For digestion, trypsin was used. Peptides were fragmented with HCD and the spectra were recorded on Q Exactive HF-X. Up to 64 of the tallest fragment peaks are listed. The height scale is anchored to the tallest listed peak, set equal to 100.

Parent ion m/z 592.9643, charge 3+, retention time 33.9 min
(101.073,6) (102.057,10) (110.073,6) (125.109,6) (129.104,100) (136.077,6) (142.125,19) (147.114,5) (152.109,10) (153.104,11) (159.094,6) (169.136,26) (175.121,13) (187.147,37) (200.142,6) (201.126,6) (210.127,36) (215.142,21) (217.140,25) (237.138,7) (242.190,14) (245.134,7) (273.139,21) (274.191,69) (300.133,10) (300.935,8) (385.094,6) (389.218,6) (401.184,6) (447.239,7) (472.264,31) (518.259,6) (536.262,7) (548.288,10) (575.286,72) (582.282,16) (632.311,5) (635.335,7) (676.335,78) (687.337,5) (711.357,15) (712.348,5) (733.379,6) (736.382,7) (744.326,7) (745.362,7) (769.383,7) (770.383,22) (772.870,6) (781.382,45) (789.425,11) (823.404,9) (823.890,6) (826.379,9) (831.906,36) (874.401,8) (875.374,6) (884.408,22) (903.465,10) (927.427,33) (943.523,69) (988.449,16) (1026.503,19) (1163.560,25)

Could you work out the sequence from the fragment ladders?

Precursor at m/z 592.9643 and 3+, hence neutral mass 1775.871 Da.

y ions in order from the C-terminus, measured from water plus a proton (19.018):
y1 175.121: +156.103 = R
y2 274.191: +99.070 = V
y3 389.218: +115.027 = D
y4 518.259: +129.041 = E
y5 575.286: +57.027 = G
y6 676.335: +101.049 = T
y7 789.425: +113.090 = L/I
y8 903.465: +114.040 = N
Subtracting the last y ion from MH+: 873.41 = a gap of unknown composition

b series, N-terminal residue first, counted from a proton (1.007):
b2 245.134: +244.127 = tentatively F + P, or L/I + M, order unknown
b 745.362: +500.228 = a gap of unknown composition
b 874.401: +129.039 = E
b 988.449: +114.048 = N

What the steps support is (244.127 Da)(500.228 Da)ENLTGEDVR; they leave the rest open. Each L may be isoleucine.

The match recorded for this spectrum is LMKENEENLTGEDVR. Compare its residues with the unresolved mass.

LM accounts for the 244.127 gap (calc. 244.125).
KENE accounts for the 500.228 gap (calc. 500.223).
The whole peptide comes to 1775.836 Da, against 1775.871 measured.

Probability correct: 90%
Matched peaks: {"175.121": "y1", "274.191": "y2", "389.218": "y3", "518.259": "y4", "575.286": "y5", "676.335": "y6", "789.425": "y7", "903.465": "y8", "245.134": "b2", "745.362": "b6", "874.401": "b7", "988.449": "b8", "823.890": "y14-NH3++", "217.140": "a2", "102.057": "immonium E"}
Likely co-fragmented peptide: LTGNQVHVTDYTNASR, 3+, precursor 592.64. Ions: b2 215.142, y4 447.239, y5 548.288, y7 826.379, y8 927.427, y9 1026.503, y10 1163.560